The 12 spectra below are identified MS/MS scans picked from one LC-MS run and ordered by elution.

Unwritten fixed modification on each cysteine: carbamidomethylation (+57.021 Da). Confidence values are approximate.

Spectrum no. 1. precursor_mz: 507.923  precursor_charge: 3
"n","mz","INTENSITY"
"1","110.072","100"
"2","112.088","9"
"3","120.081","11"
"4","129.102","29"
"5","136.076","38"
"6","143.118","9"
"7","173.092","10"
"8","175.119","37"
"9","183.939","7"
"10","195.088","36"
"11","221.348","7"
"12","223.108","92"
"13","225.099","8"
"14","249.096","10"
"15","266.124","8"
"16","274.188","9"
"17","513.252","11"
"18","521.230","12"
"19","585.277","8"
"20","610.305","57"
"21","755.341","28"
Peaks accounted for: y1 +R (175.12), y5 (513.25), y6 +P (610.31), b2 +GH (195.09), b3 +A (266.12), b6 +FTA (585.28), internal TA (173.09), imm. H (110.07), imm. R-NH3 (112.09), imm. F (120.08)
Potential peptides: {"GHAFTAVDLPGHGSR": "90%"}
PTMs: none

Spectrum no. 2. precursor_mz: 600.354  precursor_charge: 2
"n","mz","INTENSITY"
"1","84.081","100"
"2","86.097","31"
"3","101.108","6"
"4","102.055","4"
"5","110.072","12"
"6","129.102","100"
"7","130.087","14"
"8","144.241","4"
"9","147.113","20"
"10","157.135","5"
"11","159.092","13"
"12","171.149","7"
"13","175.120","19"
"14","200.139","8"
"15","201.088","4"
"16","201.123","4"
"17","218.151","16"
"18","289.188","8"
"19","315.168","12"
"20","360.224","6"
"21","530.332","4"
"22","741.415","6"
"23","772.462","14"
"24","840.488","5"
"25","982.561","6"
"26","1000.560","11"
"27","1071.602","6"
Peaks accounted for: y1 +K (147.11), y2 +A (218.15), y3 +A (289.19), y4 +A (360.22), y6 +AV (530.33), y8 +EL (772.46), y10 +DI (1000.56), y11 +A (1071.60), b2 +KA (200.14), b3 +D (315.17), b7 (741.42), b8 +V (840.49), b10 +AA (982.56), y1-H2O (129.10), y1-NH3 (130.09), y2-NH3 (201.12), a1 (101.11), imm. K-NH3 (84.08), imm. L/I (86.10), imm. E (102.06)
Potential peptides: {"KADIELAVAAAK": "99%"}
PTMs: none

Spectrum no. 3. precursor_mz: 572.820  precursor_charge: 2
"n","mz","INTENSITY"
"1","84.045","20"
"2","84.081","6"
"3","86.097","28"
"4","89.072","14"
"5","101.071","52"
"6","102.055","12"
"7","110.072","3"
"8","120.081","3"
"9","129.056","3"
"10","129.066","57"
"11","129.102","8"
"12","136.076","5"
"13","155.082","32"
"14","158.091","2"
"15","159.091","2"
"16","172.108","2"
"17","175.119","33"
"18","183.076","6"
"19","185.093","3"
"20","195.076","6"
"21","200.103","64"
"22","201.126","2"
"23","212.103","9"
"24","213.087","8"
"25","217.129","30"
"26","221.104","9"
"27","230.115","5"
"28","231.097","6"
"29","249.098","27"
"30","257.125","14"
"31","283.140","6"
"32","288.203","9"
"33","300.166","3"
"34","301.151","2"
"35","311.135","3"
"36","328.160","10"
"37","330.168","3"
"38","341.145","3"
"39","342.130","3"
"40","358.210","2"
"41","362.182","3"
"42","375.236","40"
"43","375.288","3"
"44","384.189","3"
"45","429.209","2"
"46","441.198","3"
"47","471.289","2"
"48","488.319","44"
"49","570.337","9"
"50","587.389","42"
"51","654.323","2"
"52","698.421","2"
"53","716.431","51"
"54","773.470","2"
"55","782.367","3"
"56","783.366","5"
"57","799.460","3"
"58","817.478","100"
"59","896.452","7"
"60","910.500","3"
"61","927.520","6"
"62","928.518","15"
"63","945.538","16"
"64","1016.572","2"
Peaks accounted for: y1 +R (175.12), y2 +I (288.20), y3 +S (375.24), y4 +L (488.32), y5 +V (587.39), y6 +E (716.43), y7 +T (817.48), y8 +Q (945.54), y9 +A (1016.57), b2 +AG (129.07), b3 +A (200.10), b4 +Q (328.16), b5 +T (429.21), y1-NH3 (158.09), y3-NH3 (358.21), y4-NH3 (471.29), y6-H2O (698.42), y7-H2O (799.46), y8-H2O (927.52), y8-NH3 (928.52), b4-NH3 (311.14), a2 (101.07), a3 (172.11), a4 (300.17), internal LS (201.13), internal QT-H2O (212.10), internal TE-H2O (213.09), internal QT (230.12), internal TE (231.10), internal GAQ (257.13), internal AQT-H2O (283.14), internal AQT (301.15), internal TEV (330.17), imm. E-H2O (84.05), imm. L/I (86.10), imm. E (102.06)
Potential peptides: {"AGAQTEVLSIR": "99%"}
PTMs: none

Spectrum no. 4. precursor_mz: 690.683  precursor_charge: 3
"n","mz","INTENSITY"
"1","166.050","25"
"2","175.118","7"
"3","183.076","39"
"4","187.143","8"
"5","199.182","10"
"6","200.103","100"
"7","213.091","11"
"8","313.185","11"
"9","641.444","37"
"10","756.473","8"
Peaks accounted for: y5 (641.44), y6 +D (756.47), b2 +AQ (200.10), b3 +I (313.19), b2-NH3 (183.08)
Potential peptides: {"AQIIM(ox)DYYQGDDPLKRK": "90%"}
PTMs: oxidation on M5

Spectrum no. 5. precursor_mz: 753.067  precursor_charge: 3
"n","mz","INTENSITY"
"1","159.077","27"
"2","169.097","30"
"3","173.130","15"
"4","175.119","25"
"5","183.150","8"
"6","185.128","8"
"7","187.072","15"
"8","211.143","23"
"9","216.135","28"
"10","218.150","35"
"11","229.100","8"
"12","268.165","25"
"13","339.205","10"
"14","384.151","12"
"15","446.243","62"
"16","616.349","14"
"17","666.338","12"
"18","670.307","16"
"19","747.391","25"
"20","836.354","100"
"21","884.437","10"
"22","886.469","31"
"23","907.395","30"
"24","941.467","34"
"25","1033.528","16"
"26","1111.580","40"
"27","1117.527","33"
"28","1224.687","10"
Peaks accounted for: y2 +AK (218.15), y4 +PM (446.24), y6 +GL (616.35), y7 +M (747.39), y8 +H (884.44), y9 +G (941.47), y11 +GL (1111.58), b2 +TG (159.08), b10 (886.47), b11 +F (1033.53), internal PA (169.10), internal LP-CO (183.15), internal LP (211.14), internal SK (216.14), internal PM (229.10), internal PAV (268.17), internal PAVA (339.21)
Potential peptides: {"TGSSSKPAVAFLGLGHMGLPMAK": "90%"}
PTMs: none
Apparently also in the isolation window: GESDPLAPMSWCR (2+, m/z 753.33): y1 (175.12), b2 (187.07), b7 (670.31), y6 (836.35), y7 (907.40), y9 (1117.53)

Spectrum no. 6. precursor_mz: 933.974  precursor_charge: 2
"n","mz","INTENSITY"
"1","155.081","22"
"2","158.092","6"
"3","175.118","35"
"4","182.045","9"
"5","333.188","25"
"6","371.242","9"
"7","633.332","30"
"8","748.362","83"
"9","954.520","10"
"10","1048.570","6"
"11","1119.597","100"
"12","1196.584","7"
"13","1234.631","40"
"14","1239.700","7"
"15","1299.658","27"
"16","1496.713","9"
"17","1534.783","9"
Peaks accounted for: y1 +R (175.12), y3 +TG (333.19), y10 (1048.57), y11 +A (1119.60), y12 +D (1234.63), y14 +FD (1496.71), b3 +LTR (371.24), b5 +FD (633.33), b6 +D (748.36), b14 (1534.78), y1-NH3 (158.09)
Potential peptides: {"LTRFDDAITTALSETGR": "90%"}
PTMs: none

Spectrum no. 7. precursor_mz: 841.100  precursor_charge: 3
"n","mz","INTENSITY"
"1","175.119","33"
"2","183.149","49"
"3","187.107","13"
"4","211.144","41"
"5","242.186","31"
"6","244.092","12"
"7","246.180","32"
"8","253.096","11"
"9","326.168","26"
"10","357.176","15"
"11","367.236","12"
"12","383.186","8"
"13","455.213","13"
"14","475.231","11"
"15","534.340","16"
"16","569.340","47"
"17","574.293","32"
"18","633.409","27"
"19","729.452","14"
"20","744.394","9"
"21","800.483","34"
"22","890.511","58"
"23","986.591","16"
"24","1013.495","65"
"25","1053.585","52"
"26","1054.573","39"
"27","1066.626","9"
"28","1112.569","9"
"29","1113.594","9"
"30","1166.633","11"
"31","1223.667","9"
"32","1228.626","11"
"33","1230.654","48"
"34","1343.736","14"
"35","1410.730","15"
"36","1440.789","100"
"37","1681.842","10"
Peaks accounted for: y1 +R (175.12), y4 +NGE (475.23), y5 +V (574.29), y7 +GI (744.39), y10 +GDP (1013.50), y11 +V (1112.57), b5 (534.34), b6 +V (633.41), b8 +QE (890.51), b9 +Y (1053.59), b11 +LG (1223.67), internal GAD (244.09), internal VQE (357.18), internal PGIV (367.24)
Potential peptides: {"AIVHLVQEYLGADVGDPGIVNGER": "90%"}
PTMs: none
Apparently also in the isolation window: LKPLDESVAAVEAIVK (2+, m/z 841.49): b2 (242.19), y2 (246.18), y7 (729.45), y8 (800.48), y10 (986.59), y12 (1230.65), y13 (1343.74), y14 (1440.79)

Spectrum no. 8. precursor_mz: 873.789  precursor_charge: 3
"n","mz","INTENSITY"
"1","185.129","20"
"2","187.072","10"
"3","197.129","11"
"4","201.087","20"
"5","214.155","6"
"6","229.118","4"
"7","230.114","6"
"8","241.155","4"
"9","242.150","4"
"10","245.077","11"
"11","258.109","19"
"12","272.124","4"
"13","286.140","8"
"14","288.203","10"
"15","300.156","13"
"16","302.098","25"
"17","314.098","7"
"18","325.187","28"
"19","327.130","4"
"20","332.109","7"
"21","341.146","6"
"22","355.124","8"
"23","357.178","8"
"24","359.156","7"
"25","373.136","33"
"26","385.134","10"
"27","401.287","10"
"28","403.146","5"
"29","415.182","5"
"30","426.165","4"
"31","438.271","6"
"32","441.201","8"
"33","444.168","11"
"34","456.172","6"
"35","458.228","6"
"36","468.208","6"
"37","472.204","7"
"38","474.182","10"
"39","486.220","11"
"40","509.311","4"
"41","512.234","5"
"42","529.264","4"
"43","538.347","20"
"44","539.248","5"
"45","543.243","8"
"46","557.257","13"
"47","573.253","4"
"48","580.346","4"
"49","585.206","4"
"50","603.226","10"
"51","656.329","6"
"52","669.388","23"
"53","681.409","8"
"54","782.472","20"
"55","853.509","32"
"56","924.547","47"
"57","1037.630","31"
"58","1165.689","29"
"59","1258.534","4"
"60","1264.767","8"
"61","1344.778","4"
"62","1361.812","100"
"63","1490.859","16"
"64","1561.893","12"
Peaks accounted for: y2 +LR (288.20), y3 +L (401.29), y4 +H (538.35), y5 +M (669.39), y6 +L (782.47), y7 +A (853.51), y8 +A (924.55), y9 +L (1037.63), y10 +Q (1165.69), y11 +V (1264.77), y12 +P (1361.81), y12++ (681.41), y13 +E (1490.86), y14 +A (1561.89), b2 +AL (185.13), b3 +D (300.16), b4 +G (357.18), b5 +E (486.22), b6 +A (557.26), b7 +V (656.33), y12-NH3 (1344.78), b5-H2O (468.21), b6-H2O (539.25), a5 (458.23), a6 (529.26), internal GE (187.07), internal PV (197.13), internal EA (201.09), internal QL-CO (214.16), internal LD (229.12), internal SAA (230.11), internal QL (242.15), internal DE (245.08), internal GEA (258.11), internal AAE (272.12), internal LDG (286.14), internal DGE (302.10), internal DES-H2O (314.10), internal PVQ (325.19), internal DES (332.11), internal ESAA (359.16), internal DGEA (373.14), internal DESA (403.15), internal LDGE (415.18), internal PVQL (438.27), internal PVQLA (509.31), internal PVQLAA (580.35)
Potential peptides: {"ALDGEAVDESAAEPVQLAALMHLLR": "95%"}
PTMs: none

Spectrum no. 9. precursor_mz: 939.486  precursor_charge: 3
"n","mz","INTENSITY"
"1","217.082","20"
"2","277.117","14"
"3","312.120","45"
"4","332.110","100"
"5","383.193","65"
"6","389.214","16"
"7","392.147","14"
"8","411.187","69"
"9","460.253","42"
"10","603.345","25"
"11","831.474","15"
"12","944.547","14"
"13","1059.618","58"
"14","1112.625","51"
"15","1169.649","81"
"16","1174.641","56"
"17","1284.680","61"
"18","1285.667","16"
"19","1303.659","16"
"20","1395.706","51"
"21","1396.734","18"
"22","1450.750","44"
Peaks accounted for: y5 (603.35), y8 +LLD (944.55), y10 +PA (1112.63), y11 +G (1169.65), y12 +D (1284.68), b2 +SE (217.08), b3 +D (332.11), b13 (1395.71), internal PDAV (383.19)
Potential peptides: {"SEDLPDAVREVLAHDGPALLDVVTER": "90%"}
PTMs: none
Apparently also in the isolation window: QEAVFEDPYILIANQK (2+, m/z 939.49): y3 (389.21), y4 (460.25), y9 (1059.62), y10 (1174.64), y12 (1450.75)

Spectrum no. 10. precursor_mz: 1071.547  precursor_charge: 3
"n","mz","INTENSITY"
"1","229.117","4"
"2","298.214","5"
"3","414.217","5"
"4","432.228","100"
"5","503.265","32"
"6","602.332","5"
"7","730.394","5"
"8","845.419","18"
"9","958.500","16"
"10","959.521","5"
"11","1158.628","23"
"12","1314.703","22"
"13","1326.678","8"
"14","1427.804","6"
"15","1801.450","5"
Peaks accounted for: y4 (432.23), y5 +A (503.27), y6 +V (602.33), y7 +Q (730.39), y8 +D (845.42), y9 +I (958.50), y11 +SL (1158.63), y13 +GV (1314.70), y14 +L (1427.80), b3 +VVV (298.21), y4-H2O (414.22), internal ID (229.12)
Potential peptides: {"VVVDGTQKEFDSEGFFLGVSLIDQVAPGMK": "90%"}
PTMs: none

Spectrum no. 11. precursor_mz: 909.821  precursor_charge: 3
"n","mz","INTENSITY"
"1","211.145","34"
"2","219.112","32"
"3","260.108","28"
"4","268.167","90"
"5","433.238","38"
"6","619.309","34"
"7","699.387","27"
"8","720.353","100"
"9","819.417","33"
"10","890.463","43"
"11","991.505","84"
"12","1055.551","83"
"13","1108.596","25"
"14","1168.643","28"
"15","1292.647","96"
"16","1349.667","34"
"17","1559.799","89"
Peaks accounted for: y5 (433.24), y7 +GE (619.31), y8 +T (720.35), y9 +V (819.42), y10 +A (890.46), y11 +T (991.51), y14 +PGF (1292.65), y15 +G (1349.67), y17 +PL (1559.80), b2 +MQ (260.11), b7 (699.39), b11 (1055.55), b12 +L (1168.64), internal LP (211.15), internal PLG (268.17)
Potential peptides: {"MQGLGVIADAVLPLGPGFTAVTGETGAGK": "90%"}
PTMs: none

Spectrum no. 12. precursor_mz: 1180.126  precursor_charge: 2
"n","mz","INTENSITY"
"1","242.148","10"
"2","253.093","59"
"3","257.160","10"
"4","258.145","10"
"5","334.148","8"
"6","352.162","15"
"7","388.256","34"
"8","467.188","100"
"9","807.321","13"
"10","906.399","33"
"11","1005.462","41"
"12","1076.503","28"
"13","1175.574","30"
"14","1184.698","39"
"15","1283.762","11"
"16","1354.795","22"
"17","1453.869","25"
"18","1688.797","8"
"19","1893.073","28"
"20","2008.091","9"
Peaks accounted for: y3 +LQK (388.26), y11 (1184.70), y12 +V (1283.76), y13 +A (1354.80), y14 +V (1453.87), y18 (1893.07), y19 +D (2008.09), b2 +HD (253.09), b3 +V (352.16), b4 +D (467.19), b7 +PNE (807.32), b8 +V (906.40), b9 +V (1005.46), b10 +A (1076.50), b11 +V (1175.57), b16 (1688.80), y2-H2O (257.16), y2-NH3 (258.15), b3-H2O (334.15), internal LQ (242.15)
Potential peptides: {"HDVDPNEVVAVGDLVEALVLQK": "90%"}
PTMs: none

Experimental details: Origin (species): Microbacterium sp. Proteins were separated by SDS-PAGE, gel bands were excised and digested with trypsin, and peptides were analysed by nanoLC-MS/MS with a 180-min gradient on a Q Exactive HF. Sample conditions: strain: HG3. Protease used: trypsin. The experiment used Q Exactive HF as its mass spectrometer.